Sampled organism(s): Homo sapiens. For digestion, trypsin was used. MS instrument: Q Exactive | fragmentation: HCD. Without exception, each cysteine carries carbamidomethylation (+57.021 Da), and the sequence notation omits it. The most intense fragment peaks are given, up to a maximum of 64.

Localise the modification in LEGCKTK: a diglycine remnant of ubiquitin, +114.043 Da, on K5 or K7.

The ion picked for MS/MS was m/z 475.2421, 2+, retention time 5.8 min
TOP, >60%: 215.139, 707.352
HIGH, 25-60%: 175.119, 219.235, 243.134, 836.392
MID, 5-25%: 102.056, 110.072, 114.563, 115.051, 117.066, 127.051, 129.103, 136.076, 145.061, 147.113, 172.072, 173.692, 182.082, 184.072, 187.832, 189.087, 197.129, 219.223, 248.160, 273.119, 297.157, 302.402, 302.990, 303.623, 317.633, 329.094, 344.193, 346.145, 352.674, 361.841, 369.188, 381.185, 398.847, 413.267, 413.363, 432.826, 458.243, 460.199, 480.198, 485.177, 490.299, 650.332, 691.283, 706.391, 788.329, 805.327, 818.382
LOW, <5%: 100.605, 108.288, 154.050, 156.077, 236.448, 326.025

With the modification at K5, the peptide reads LEGCK[GG]TK. The assignment to K5 agrees with y1 at 147.113 and y2 at 248.160, while the assignment to K7 does not.

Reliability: 99%
Labelled peaks:
215.139 → a2
707.352 → y5
243.134 → b2
836.392 → y6
490.299 → y3
460.199 → int GCK[GG]
102.056 → immonium E
129.103 → y1-H2O
248.160 → y2
650.332 → y4
147.113 → y1
818.382 → y6-H2O